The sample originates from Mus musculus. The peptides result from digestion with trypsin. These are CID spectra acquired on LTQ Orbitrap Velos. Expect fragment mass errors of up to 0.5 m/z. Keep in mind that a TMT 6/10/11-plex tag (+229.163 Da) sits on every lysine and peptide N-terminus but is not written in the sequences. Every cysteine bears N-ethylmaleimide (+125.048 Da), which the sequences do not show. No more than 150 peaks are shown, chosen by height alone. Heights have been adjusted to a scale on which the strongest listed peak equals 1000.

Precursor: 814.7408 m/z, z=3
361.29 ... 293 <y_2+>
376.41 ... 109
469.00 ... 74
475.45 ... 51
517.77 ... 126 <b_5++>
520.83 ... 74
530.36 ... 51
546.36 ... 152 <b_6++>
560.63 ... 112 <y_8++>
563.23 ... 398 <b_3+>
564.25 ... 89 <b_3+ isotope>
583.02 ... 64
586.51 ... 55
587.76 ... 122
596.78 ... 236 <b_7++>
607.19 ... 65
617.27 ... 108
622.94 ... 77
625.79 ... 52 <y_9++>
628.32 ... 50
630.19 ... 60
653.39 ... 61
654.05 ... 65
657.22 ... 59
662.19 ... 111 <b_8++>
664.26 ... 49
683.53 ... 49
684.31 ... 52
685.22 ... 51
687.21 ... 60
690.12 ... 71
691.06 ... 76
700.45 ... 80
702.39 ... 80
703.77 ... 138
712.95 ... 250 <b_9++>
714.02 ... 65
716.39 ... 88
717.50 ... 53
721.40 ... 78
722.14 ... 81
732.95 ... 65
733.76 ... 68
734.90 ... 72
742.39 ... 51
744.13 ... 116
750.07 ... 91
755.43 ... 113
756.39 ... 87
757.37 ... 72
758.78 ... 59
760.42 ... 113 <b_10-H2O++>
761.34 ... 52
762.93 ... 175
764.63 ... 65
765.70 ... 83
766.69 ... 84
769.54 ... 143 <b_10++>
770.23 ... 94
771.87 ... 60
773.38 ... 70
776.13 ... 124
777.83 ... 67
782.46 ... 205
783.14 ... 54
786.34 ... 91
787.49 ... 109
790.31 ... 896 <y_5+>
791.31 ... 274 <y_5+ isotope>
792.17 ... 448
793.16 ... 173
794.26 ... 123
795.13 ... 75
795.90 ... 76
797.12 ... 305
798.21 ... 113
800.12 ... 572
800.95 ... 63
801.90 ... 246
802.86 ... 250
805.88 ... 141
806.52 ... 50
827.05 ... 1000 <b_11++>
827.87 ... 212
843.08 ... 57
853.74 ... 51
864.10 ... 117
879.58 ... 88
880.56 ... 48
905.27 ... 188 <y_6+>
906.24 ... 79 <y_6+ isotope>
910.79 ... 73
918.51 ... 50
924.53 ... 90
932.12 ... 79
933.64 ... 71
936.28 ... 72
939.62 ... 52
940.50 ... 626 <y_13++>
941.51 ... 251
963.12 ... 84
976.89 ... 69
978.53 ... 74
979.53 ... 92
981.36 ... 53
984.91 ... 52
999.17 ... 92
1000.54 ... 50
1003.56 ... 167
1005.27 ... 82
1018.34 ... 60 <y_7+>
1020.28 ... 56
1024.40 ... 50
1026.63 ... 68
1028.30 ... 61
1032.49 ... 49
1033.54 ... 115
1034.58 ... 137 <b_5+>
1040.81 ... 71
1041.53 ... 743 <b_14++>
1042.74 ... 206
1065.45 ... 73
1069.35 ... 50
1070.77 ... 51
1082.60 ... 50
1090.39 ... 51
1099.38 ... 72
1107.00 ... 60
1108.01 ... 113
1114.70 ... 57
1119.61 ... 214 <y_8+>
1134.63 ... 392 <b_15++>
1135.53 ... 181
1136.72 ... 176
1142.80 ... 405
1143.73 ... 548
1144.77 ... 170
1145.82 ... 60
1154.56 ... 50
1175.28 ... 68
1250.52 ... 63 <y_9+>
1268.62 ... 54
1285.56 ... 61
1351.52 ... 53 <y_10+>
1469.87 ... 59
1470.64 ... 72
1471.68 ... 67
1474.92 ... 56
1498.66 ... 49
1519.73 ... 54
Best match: SMDKNGTMTIDWNEWR
P(correct): 0.99
Chemical formula: C100[13C]8H166N26[15N]2O32S2; Theoretical neutral mass: 2441.1873 Da; Explained intensity: 35%; Cleavages seen: 10 of 15; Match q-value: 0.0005; Source protein: Mitochondrial adenyl nucleotide antiporter SLC25A25 (Slc25a25, A2ASZ8); Observed mass: 2441.201 Da